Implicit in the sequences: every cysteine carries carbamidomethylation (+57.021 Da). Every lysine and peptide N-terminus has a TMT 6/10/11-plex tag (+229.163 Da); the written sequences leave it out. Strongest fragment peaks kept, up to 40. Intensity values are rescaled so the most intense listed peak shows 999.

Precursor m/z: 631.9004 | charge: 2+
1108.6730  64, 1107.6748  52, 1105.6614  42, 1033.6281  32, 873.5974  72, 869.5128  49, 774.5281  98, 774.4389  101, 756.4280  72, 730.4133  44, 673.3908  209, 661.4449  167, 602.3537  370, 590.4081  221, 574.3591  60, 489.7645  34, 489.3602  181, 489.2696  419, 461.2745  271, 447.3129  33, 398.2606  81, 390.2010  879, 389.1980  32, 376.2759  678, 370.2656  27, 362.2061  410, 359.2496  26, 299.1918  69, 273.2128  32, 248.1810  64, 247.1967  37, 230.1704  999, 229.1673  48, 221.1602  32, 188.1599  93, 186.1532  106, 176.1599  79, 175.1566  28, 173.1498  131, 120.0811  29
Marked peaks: y1 +K at 376.2759, y2 +I at 489.3602, y3 +T at 590.4081, y4 +A at 661.4449, y5 +L at 774.5281, y6 +V at 873.5974, b1 +C at 390.2010, b2 +V at 489.2696, b3 +L at 602.3537, b4 +A at 673.3908, b5 +T at 774.4389, y1-NH3 at 359.2496, b5-H2O at 756.4280, b6-H2O at 869.5128, a1 at 362.2061, a2 at 461.2745, a3 at 574.3591, tag ion at 230.1704
What it could be:
1) CVLATIK (secure, 99%)
Elemental formula: C51[13C]8H105N11[15N]2O14S; Calculated mass: 1261.7834 Da; Precursor mass error: +2.3 ppm; Backbone bonds with an ion: 6 of 6

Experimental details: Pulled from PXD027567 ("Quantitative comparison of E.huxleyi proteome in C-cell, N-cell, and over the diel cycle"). Source organism: Emiliania huxleyi. The protease used was trypsin. Fragmentation was carried out by HCD, with Q Exactive HF as the instrument.